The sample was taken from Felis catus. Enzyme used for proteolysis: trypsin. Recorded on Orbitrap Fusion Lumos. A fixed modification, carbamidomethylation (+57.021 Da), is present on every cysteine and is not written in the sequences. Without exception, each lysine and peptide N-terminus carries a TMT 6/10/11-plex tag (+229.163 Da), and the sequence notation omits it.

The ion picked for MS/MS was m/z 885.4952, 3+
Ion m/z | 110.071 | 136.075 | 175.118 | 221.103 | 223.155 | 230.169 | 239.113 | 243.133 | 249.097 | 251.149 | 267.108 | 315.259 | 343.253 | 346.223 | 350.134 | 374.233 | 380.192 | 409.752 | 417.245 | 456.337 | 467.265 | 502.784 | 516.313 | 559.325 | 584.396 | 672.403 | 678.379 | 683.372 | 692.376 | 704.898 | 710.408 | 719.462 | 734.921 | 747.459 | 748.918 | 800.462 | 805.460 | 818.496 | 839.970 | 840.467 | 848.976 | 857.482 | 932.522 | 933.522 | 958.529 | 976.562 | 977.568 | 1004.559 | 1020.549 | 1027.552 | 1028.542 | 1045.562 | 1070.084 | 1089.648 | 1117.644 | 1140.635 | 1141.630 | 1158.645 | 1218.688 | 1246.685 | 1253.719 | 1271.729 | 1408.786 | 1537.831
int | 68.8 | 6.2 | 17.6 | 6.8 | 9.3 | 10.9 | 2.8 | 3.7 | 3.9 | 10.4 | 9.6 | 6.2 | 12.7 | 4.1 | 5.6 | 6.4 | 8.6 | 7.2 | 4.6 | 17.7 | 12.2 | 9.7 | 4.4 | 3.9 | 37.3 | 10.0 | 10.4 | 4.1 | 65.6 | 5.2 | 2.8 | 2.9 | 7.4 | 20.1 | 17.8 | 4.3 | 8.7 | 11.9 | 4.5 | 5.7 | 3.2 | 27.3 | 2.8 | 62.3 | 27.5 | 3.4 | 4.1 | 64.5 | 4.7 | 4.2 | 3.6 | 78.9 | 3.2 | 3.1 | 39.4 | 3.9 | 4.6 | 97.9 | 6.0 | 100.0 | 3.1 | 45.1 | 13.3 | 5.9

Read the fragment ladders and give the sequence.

Precursor m/z 885.4952 at 3+ works out to 2653.464 Da neutral mass.

Take water plus a proton (19.018) as the start and read the y series from the C-terminus:
y1 175.118: +156.100 = R
y3 417.245: +242.127 = a gap (could be E + L/I, in either order)
y4 516.313: +99.068 = V
y? 672.403: +156.090 = a gap (could be R, or G + V, in either order)
y? 800.462: +128.059 = Q
y? 857.482: +57.020 = G
y? 958.529: +101.047 = T
y? 1045.562: +87.033 = S
y? 1158.645: +113.083 = L/I
y? 1271.729: +113.084 = L/I
y? 1408.786: +137.057 = H
y? 1537.831: +129.045 = E
End of the y ladder to MH+: 1116.64 = a gap of unknown composition

b ladder from the N-terminus, baseline proton = 1.007:
b1 343.253: +342.246 = L/I with the terminal +229.16
b2 456.337: +113.084 = L/I
b3 584.396: +128.059 = Q
b4 747.459: +163.063 = Y
b5 818.496: +71.037 = A
b6 933.522: +115.026 = D
b7 1004.559: +71.037 = A
b8 1117.644: +113.085 = L/I
b9 1246.685: +129.041 = E

Combined: LLQYADALEHLLSTGQ<gap 156.090>V<gap 242.127>R. These steps give only the mass of each gap. L stands for leucine or isoleucine, which have the same mass.

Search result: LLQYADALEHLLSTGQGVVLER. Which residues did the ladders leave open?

Gap 156.090 -> GV (156.090)
Gap 242.127 -> LE (242.127)
The peptide's calculated mass is 2653.464 Da.

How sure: 0.99
Ion assignments:
imm(H)	110.071
imm(Y)	136.075
y1	175.118
internal HL-CO	223.155
tag ion	230.169
internal EH-CO	239.113
internal LE	243.133
internal EH-H2O	249.097
internal HL	251.149
internal EH	267.108
a1	315.259
b1	343.253
internal YAD	350.134
internal LEH	380.192
y3	417.245
b2	456.337
y4	516.313
b3	584.396
y6	672.403
b10-H2O^2	683.372
b10^2	692.376
y13^2	704.898
a4	719.462
b4	747.459
b11^2	748.918
y7	800.462
b12^2	805.460
b5	818.496
b13-H2O^2	839.970
b13-H2O^2+i	840.467
b13^2	848.976
y8	857.482
b6	933.522
y9	958.529
a7	976.562
a7+i	977.568
b7	1004.559
b17^2	1020.549
y10-H2O	1027.552
y10-NH3	1028.542
y10	1045.562
b18^2	1070.084
a8	1089.648
b8	1117.644
y11-H2O	1140.635
y11-NH3	1141.630
y11	1158.645
a9	1218.688
b9	1246.685
y12-H2O	1253.719
y12	1271.729
y13	1408.786
y14	1537.831